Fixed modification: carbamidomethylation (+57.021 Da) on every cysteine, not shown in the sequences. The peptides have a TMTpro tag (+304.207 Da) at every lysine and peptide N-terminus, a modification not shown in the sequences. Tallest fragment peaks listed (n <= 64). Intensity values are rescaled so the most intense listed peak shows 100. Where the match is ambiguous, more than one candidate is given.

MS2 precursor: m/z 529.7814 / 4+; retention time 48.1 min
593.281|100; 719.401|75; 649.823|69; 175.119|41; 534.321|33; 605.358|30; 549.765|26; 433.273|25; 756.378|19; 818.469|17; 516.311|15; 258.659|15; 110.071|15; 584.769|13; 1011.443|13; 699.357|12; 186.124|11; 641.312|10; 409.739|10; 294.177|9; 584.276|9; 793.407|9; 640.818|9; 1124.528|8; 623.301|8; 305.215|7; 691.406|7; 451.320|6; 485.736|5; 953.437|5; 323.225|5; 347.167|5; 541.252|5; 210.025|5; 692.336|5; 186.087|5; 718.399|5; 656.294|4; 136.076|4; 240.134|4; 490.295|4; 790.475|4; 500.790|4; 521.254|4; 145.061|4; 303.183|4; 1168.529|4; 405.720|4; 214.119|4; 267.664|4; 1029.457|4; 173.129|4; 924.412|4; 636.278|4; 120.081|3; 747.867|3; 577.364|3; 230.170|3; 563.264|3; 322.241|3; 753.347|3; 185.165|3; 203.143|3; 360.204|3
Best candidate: QTANVLSGACGLHRGDR (0.99)
Calculated mass: 2115.0928 Da | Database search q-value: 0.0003 | Species: Mus musculus | Observed mass: 2115.096 Da
Ion assignments: 110.071 imm H; 145.061 internal SG; 175.119 y1; 186.087 internal AN; 186.124 internal NV-CO; 214.119 internal NV; 305.215 cleaved tag; 347.167 y3; 405.720 y7++; 433.273 b1; 485.736 y8++; 516.311 b2-H2O; 521.254 y9++; 534.321 b2; 541.252 y10-NH3++; 549.765 y10++; 577.364 a3; 584.276 y11-H2O++; 584.769 y11-NH3++; 593.281 y11++; 605.358 b3; 623.301 y5-NH3; 640.818 y12-H2O++; 641.312 y12-NH3++; 649.823 y12++; 691.406 a4; 699.357 y13++; 719.401 b4; 747.867 y14-NH3++; 756.378 y14++; 790.475 a5; 793.407 y7-NH3; 818.469 b5; 953.437 y8-NH3; 1168.529 y11-NH3

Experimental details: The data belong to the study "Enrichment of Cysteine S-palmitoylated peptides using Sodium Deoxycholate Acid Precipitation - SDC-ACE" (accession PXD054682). Species in the dataset: Acyrthosiphon pisum and Mus musculus. Sample details: material: tissue membrane protein fraction (pooled TMT mix of six tissues); tmt channels: kidney, heart, brain, liver, brown adipose tissue, white adipose tissue (2 replicates each), tissue mixture; extract: SDC-ACE enriched de-palmitoylated peptides; method: TMTpro labelling, high pH RP fractionation, Orbitrap Exploris 480, HCD; fraction: high pH fraction 05. Cleaved with trypsin. The spectra were recorded with HCD fragmentation.